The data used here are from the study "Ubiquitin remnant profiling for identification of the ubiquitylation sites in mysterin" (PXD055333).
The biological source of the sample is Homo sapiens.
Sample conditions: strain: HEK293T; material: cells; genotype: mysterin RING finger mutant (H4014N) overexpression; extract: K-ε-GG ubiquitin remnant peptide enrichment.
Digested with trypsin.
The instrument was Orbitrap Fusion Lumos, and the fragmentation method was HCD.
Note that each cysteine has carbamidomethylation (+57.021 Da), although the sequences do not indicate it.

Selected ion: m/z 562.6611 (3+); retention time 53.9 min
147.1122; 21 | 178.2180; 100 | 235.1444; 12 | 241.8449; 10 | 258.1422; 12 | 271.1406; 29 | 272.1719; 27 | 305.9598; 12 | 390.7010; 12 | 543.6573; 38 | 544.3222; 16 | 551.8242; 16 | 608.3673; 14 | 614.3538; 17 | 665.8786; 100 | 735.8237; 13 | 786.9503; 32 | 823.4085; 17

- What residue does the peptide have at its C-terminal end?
  K, that is, lysine.

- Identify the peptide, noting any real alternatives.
  1. LK[GG]DLYIRPNIAQK, probability 0.99

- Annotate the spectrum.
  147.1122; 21 [y1] | 178.2180; 100 [?] | 235.1444; 12 [?] | 241.8449; 10 [?] | 258.1422; 12 [y2-NH3] | 271.1406; 29 [?] | 272.1719; 27 [?] | 305.9598; 12 [?] | 390.7010; 12 [?] | 543.6573; 38 [?] | 544.3222; 16 [?] | 551.8242; 16 [y9²⁺] | 608.3673; 14 [y10²⁺] | 614.3538; 17 [b9²⁺] | 665.8786; 100 [y11²⁺] | 735.8237; 13 [?] | 786.9503; 32 [y12²⁺] | 823.4085; 17 [?]

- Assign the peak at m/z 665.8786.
  The signal at m/z 665.8786 corresponds to y11²⁺, namely the last 11 residues (DLYIRPNIAQK), charge 2+.

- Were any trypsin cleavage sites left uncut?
  There are none.